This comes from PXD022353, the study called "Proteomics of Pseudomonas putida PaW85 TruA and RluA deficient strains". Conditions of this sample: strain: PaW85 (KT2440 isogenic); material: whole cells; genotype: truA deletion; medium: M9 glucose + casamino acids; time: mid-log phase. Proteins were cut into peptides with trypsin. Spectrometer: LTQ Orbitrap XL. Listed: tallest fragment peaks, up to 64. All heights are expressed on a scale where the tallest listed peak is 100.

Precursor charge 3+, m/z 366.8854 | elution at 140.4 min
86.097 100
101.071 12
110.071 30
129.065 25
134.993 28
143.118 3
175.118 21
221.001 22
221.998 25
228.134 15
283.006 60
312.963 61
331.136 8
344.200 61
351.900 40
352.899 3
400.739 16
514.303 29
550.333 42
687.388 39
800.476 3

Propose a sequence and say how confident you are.
1. AGGILHYVLR: confident, 99%

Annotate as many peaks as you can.
175.118 -> y1 +R; 550.333 -> y4 +YVL; 687.388 -> y5 +H; 344.200 -> y5^2; 800.476 -> y6 +L; 400.739 -> y6^2; 514.303 -> y9^2 +GGI; 129.065 -> b2 +AG; 101.071 -> a2; 228.134 -> int(GGI); 86.097 -> imm L/I; 110.071 -> imm H

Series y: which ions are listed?
y1, y4, y5, y6 and y9.

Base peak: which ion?
Peak at m/z 86.097, assigned imm L/I: the immonium ion of leucine or isoleucine.